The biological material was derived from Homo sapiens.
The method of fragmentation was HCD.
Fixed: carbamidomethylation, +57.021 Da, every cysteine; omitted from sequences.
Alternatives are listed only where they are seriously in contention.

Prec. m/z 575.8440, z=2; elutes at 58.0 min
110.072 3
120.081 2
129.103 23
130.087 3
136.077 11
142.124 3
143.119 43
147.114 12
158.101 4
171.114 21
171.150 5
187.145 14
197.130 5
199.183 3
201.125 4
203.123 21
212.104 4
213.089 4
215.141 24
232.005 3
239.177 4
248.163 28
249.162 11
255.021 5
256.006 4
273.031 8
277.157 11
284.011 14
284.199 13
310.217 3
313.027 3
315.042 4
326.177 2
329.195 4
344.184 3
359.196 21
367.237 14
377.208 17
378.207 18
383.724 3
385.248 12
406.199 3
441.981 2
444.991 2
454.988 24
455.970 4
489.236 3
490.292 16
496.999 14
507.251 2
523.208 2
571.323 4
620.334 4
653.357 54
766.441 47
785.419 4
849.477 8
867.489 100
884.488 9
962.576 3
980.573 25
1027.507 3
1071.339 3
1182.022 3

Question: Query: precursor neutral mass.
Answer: From (m/z − 1.00728) × 2 we get 1149.673 Da.

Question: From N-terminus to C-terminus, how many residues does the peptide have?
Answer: Length: 10 residues.

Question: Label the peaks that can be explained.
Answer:
ion	m/z
y1	147.114
y2	248.163
y3	377.208
y4	490.292
y5	653.357
y6	766.441
y6++	383.724
y7	867.489
y8	980.573
b2	171.114
b3	284.199
b4	385.248
y1-H2O	129.103
y1-NH3	130.087
y3-H2O	359.196
y7-H2O	849.477
b4-H2O	367.237
a2	143.119
internal IT-CO	187.145
internal IT-H2O	197.130
internal IT	215.141
internal LY-CO	249.162
internal LY	277.157
internal IET-H2O	326.177
internal IET	344.184
internal TLY	378.207
internal YIE	406.199
internal YIET	507.251
imm Y	136.077

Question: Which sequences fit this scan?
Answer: GLITLYIETK 0.99

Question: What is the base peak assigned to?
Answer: The m/z 867.489 peak is y7, meaning the last 7 residues (TLYIETK), charge 1+.